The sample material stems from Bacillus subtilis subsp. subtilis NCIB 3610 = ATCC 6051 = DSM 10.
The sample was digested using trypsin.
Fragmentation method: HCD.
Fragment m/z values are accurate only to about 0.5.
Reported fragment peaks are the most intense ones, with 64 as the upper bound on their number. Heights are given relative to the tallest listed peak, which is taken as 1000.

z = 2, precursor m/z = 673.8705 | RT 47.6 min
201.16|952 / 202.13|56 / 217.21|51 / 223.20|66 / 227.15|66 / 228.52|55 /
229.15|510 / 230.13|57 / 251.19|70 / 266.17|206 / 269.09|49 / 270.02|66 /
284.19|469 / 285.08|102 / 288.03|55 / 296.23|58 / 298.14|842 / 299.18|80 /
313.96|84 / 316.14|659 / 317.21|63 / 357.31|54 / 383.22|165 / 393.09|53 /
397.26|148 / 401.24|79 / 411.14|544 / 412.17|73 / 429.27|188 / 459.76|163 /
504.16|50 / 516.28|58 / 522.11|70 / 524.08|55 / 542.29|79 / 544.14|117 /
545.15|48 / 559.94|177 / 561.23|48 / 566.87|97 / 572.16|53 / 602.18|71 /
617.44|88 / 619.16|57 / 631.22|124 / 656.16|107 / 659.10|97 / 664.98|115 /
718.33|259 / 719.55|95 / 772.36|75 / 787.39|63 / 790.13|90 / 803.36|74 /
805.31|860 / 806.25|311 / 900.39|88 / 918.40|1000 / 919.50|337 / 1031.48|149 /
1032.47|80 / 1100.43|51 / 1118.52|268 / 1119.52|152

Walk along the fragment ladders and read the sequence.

Neutral mass 1345.726 Da (precursor m/z 673.8705, 2+).

For the y series, read from the C-terminus and start from water plus a proton (19.018):
y2 284.19: +265.17 = possibly H + K/Q
y3 397.26: +113.07 = L/I
y4 544.14: +146.88 = F
y5 631.22: +87.08 = S
y6 718.33: +87.11 = S
y7 805.31: +86.98 = S
y8 918.40: +113.09 = L/I
y9 1031.48: +113.08 = L/I
y10 1118.52: +87.04 = S
Spacing between the final y ion and MH+: 228.21 = possibly D + L/I, or E + V, or M + P, or N + N

Starting from a proton (1.007), the b series reads from the N-terminus:
b2 229.15: +228.14 = possibly D + L/I, or E + V, or M + P, or N + N
b3 316.14: +86.99 = S
b4 429.27: +113.13 = L/I
b5 542.29: +113.02 = L/I
b(n) 803.36: +261.07 = possibly C(+57.02) + T, or F + N, or M(+15.99) + N

From these steps alone: {228.14}SLLSSSFL{265.17}. Mass does not tell L from I, so L stands for either.

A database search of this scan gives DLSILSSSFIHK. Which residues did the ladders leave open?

228.14 Da is DL, whose residues add up to 228.111.
265.17 Da is HK, whose residues add up to 265.154.
Total: 1345.724 Da calculated, 1345.726 Da from the precursor.

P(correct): 0.99
Assignments:
284.19 y(2)
397.26 y(3)
544.14 y(4)
631.22 y(5)
718.33 y(6)
805.31 y(7)
918.40 y(8)
459.76 y(8)^2+
1031.48 y(9)
516.28 y(9)^2+
1118.52 y(10)
559.94 y(10)^2+
229.15 b(2)
316.14 b(3)
429.27 b(4)
542.29 b(5)
803.36 b(8)
266.17 y(2)-H2O
787.39 y(7)-H2O
900.39 y(8)-H2O
1100.43 y(10)-H2O
298.14 b(3)-H2O
411.14 b(4)-H2O
201.16 a(2)
288.03 a(3)
401.24 a(4)
664.98 prec-H2O^2+
412.17 b(4)-H2O 13C
545.15 y(4) 13C
806.25 y(7) 13C
919.50 y(8) 13C
1032.47 y(9) 13C
1119.52 y(10) 13C